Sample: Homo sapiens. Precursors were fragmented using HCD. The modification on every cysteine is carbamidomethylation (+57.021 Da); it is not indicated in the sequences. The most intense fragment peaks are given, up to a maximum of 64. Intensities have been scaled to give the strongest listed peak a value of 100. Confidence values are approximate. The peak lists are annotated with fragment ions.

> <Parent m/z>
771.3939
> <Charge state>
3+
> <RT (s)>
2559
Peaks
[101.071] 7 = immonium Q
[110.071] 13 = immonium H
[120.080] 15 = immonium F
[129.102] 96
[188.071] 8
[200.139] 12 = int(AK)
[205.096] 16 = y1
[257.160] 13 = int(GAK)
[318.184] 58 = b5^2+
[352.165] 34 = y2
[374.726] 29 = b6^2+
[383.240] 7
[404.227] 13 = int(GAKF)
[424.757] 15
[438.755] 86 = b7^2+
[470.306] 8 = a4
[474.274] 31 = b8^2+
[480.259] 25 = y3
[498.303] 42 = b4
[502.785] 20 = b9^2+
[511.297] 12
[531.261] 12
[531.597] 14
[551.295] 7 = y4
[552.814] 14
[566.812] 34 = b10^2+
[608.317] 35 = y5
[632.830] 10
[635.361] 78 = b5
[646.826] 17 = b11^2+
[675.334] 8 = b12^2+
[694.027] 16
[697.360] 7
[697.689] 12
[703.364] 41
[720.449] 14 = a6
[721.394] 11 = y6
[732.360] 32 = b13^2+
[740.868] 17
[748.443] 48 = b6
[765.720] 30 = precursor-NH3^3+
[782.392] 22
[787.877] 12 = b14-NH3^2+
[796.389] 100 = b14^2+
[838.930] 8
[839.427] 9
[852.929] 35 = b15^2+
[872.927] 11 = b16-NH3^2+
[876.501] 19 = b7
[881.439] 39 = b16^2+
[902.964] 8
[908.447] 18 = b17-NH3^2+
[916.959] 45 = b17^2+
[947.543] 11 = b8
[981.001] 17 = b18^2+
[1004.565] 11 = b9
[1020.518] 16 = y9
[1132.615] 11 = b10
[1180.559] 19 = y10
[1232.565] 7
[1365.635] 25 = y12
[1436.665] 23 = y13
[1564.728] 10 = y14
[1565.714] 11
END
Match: REIVHLQAGQCGNQIGAKFW [0.50]; or REIVHIQAGQCGNQIGAKFW [0.50]
The sequence fits with Ile and with Leu.